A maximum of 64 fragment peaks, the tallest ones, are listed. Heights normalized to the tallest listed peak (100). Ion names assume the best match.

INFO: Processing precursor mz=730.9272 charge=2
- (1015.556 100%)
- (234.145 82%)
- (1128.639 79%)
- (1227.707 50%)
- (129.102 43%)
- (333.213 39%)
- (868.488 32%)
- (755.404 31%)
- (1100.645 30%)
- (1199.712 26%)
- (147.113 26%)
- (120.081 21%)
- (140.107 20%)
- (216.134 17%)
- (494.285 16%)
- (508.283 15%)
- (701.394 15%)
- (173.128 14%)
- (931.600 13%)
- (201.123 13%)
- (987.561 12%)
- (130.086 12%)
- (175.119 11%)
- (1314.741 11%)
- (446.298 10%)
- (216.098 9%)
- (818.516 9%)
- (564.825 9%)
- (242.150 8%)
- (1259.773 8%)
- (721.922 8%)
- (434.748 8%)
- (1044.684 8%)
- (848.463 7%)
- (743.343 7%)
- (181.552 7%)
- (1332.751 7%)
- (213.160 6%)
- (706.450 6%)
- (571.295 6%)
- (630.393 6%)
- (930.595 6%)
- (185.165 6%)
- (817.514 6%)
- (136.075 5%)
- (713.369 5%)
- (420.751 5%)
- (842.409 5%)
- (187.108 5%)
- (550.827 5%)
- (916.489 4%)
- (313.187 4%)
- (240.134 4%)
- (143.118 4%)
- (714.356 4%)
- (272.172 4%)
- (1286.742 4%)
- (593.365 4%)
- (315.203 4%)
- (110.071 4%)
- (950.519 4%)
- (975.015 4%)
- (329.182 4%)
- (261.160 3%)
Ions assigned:
147.11,y1
234.15,y2
333.21,y3
446.30,y4
593.37,y5
706.45,y6
950.52,y8
755.40,b6
868.49,b7
434.75,b7++
1015.56,b8
508.28,b8++
1128.64,b9
564.83,b9++
1227.71,b10
1314.74,b11
129.10,y1-H2O
130.09,y1-NH3
216.13,y2-H2O
315.20,y3-H2O
143.12,a2
987.56,a8
1100.65,a9
1199.71,a10
1286.74,a11
721.92,parent-H2O++
185.17,int(IV-CO)
187.11,int(VS)
213.16,int(IV)
261.16,int(LF)
120.08,imm(F)
Peptide matches:
#1 AVK(+56.03)REDLFIVSK - 85%
Formula: C67H113N17O19
Monoisotopic mass: 1459.8399 Da
Precursor mass error: -0.0 ppm
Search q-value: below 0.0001
Species: Homo sapiens
Precursor neutral mass: 1459.840 Da
Residues the ladder does not order: A1-R4, E5-D6

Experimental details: Species in the dataset: Escherichia coli and Homo sapiens. Recorded for this sample: strain: A549; material: cells; treatment: 4% formaldehyde fixation; dose: 1 mM labeling reagent; time: 30 min labeling; medium: Ham's F-12K with 10% FBS. The digest was prepared with trypsin. Instrument: Orbitrap Eclipse (fragmentation by HCD).